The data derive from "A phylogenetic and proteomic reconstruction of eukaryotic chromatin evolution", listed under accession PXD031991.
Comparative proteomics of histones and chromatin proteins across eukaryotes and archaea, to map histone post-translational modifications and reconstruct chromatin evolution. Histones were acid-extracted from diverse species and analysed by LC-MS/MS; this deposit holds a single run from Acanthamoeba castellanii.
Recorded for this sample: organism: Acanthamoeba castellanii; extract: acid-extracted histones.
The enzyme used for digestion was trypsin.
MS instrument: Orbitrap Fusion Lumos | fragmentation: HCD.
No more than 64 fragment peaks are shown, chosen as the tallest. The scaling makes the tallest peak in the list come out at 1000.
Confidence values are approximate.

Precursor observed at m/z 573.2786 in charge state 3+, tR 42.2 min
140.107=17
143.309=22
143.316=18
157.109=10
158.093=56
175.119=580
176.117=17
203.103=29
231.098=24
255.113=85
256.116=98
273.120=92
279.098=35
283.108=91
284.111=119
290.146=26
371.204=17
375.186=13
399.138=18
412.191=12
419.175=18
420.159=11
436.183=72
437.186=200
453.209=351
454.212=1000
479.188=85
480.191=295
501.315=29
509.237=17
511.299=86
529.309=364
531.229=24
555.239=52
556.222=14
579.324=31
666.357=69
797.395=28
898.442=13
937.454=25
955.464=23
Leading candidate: TEFSNK(+56.03)GTMSGK(+56.03)YR
Conf.: 0.85
PTMs: propionylation on K6 and propionylation on K12
Formula: C74H116N20O25S
Precursor mass error: -0.1 ppm
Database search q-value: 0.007
Precursor neutral mass: 1716.814 Da
Order not fixed by the main ion series: T1-E2, F3-K6, G11-Y13
Assignments:
y1	175.119
y4	579.324
y5	666.357
y6	797.395
y7	898.442
y8	955.464
b2	231.098
y1-H2O	157.109
y1-NH3	158.093
y8-H2O	937.454
a2	203.103